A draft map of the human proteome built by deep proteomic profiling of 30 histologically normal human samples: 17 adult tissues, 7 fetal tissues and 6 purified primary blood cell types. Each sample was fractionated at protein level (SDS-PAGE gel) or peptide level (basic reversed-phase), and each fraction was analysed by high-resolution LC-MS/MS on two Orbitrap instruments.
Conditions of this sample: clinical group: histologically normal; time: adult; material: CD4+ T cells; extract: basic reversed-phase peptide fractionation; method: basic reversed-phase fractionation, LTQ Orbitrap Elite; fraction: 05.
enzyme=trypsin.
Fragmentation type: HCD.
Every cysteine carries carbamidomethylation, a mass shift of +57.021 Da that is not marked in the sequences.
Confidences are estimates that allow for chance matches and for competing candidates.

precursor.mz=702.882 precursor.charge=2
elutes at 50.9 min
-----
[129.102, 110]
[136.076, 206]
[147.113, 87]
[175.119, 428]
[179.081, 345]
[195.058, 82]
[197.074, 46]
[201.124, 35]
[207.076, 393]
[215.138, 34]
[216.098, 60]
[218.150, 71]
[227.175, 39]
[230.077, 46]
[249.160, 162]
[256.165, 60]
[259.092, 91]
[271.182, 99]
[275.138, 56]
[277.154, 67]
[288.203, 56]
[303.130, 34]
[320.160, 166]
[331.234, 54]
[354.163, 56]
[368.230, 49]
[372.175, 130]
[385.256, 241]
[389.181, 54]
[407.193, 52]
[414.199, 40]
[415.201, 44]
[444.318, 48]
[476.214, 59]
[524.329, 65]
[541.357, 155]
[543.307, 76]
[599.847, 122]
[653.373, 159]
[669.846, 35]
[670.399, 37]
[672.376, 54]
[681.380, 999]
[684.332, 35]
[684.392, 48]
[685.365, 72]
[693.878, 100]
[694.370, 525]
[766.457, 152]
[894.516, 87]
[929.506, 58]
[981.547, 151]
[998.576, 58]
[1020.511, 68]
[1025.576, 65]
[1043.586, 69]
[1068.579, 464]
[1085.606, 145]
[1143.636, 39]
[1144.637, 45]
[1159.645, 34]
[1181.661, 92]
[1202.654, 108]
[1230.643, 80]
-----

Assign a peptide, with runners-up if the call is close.
[Carbamyl]-YISSQIERPIR
Estimated probability: 0.99

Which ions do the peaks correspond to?
136.076 immonium Y
175.119 y1
179.081 a1
201.124 int IS
207.076 b1
216.098 int SQ
288.203 y2
303.130 int SSQ
320.160 b2
368.230 y3-NH3
385.256 y3
389.181 b3-H2O
407.193 b3
476.214 b4-H2O
524.329 y4-NH3
541.357 y4
543.307 y9(2+)
599.847 y10(2+)
653.373 y5-NH3
670.399 y5
693.878 prec-H2O(2+)
694.370 prec-NH3(2+)
766.457 y6-NH3
894.516 y7-NH3
981.547 y8-NH3
998.576 y8
1020.511 b8
1068.579 y9-NH3
1085.606 y9
1181.661 y10-NH3
1202.654 a10
1230.643 b10

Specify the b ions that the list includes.
b1, b2, b3, b8 and b10.